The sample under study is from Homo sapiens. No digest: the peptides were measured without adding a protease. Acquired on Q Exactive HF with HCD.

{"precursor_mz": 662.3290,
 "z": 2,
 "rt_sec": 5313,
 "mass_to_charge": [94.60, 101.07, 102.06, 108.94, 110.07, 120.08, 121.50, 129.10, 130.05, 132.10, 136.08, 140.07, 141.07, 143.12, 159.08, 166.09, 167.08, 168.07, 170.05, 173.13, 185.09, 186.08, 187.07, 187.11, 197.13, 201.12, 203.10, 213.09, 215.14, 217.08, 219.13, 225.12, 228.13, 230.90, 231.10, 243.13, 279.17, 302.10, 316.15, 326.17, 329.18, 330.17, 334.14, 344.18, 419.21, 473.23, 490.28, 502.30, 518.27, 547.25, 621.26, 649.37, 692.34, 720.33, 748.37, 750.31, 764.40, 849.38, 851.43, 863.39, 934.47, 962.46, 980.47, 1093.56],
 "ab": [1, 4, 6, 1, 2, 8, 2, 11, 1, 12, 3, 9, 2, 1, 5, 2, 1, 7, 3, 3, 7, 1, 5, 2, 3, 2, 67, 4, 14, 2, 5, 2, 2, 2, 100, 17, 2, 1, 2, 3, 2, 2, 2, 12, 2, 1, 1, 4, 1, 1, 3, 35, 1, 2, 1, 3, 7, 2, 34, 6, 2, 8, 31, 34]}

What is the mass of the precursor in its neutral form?
1322.643 Da = 2 × (m/z − 1.00728).

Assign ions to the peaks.
y1 +L 132.10, y4 +RDV 502.30, y5 +F 649.37, y6 +D 764.40, y7 +S 851.43, y8 +E 980.47, y9 +L 1093.56, b2 +TE 231.10, b3 +L 344.18, b4 +E 473.23, b9^2 547.25, y8-18 962.46, b2-18 213.09, b3-18 326.17, a2 203.10, int(EL-28) 215.14, int(ES) 217.08, int(EL-18) 225.12, int(EL) 243.13, int(LES) 330.17, int(DFR) 419.21, int(FRDV) 518.27, immonium E 102.06, immonium F 120.08

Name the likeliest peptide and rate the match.
TELESDFRDVL - 0.99